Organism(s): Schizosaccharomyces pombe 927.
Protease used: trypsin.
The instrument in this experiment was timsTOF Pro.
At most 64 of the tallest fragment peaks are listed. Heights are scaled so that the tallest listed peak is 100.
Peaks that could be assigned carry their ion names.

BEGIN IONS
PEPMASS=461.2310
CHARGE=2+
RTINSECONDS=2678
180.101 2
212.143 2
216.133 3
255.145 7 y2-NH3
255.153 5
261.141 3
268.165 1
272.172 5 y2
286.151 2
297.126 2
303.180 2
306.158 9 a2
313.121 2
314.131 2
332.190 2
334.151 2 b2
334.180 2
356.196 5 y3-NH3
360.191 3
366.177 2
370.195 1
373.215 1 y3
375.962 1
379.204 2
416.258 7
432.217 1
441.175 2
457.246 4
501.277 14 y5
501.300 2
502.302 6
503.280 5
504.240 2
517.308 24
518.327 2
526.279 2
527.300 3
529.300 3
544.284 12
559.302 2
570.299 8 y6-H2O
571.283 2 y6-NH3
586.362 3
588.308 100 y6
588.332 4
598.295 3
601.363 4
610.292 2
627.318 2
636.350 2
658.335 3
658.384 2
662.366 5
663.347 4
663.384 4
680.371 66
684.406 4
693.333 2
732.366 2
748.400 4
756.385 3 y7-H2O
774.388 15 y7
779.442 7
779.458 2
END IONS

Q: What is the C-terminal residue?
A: Arginine, symbol R.

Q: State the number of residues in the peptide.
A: Residue count: 8.

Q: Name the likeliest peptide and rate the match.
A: FWSGATPR (firm)

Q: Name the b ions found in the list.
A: b2.

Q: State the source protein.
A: Uncharacterized mitochondrial carrier C19G12.05 (SPAC19G12.05, O13844), residues 259 to 266.

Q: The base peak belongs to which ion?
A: m/z: 588.308 | Ion: y6 | Description: the last 6 residues (SGATPR), charge 1+

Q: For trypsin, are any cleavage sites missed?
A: Missed sites: 0.